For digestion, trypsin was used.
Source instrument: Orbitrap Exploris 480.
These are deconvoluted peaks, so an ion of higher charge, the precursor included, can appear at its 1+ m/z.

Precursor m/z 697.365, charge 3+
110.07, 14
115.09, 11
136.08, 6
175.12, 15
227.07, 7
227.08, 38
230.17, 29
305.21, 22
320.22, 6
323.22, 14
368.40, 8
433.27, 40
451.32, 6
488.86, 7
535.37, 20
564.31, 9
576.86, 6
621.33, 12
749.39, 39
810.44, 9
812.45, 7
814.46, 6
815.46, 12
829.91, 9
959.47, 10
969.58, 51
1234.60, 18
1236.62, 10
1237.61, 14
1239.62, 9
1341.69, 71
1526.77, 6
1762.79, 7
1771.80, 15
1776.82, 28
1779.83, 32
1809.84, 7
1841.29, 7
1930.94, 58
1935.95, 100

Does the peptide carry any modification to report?
Yes, this peptide carries a TMTpro tag on the N-terminus, carbamidomethylation on C6 and a TMTpro tag on K11.

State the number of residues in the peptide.
The peptide is 12 residues long.

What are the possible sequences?
- (+304.21)-QMGQPC(+57.02)DAYQK(+304.21)R (99%)

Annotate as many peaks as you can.
1341.69 = y8 | 969.58 = y5 | 433.27 = b1 | 749.39 = b4 | 305.21 = tag ion | 175.12 = y1 | 621.33 = b3 | 564.31 = b2 | 1526.77 = y10 | 136.08 = imm Y

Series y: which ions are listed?
y1, y5, y8 and y10.

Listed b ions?
b1, b2, b3 and b4.

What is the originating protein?
Desmoplakin (Dsp, F1LMV6), residues 139 to 150.

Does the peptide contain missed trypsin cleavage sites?
1: after K11.